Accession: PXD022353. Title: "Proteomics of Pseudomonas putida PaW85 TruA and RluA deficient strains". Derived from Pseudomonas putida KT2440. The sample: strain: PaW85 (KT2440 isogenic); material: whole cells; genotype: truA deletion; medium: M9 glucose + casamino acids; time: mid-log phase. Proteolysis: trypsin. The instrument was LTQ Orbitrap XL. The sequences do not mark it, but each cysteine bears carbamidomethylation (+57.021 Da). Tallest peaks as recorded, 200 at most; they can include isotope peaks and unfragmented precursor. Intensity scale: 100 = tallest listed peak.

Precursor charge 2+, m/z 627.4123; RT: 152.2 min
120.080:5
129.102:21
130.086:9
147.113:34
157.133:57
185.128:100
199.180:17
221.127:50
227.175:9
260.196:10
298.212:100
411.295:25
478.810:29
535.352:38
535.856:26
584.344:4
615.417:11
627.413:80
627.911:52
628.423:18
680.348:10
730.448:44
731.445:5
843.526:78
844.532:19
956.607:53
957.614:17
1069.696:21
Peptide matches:
- ALLLLDKAGVIK	almost certain
Molecular formula: C59H108N14O15 | Theoretical neutral mass: 1252.8119 Da | Mass error: -1.4 ppm | Bonds covered: 7 of 11 | Source protein: Methionine ABC transporter, periplasmic binding protein (metQ, Q88RL7) | Residues: 132-143 | Organism: Pseudomonas putida | Observed mass: 1252.810 Da | Order not fixed by the main ion series: A1-L2, K7-V10
Peak annotations: {"129.10": "y1-H2O", "130.09": "y1-NH3", "147.11": "y1", "157.13": "a2", "185.13": "b2", "199.18": "LL-CO internal", "227.18": "LL internal", "260.20": "y2", "298.21": "b3", "411.30": "b4", "478.81": "y9 2+", "535.35": "y10 2+", "535.86": "y10 2+ M+1", "615.42": "y6", "627.41": "precursor 2+", "627.91": "precursor 2+ M+1", "730.45": "y7", "731.45": "y7 M+1", "843.53": "y8", "844.53": "y8 M+1", "956.61": "y9", "957.61": "y9 M+1", "1069.70": "y10"}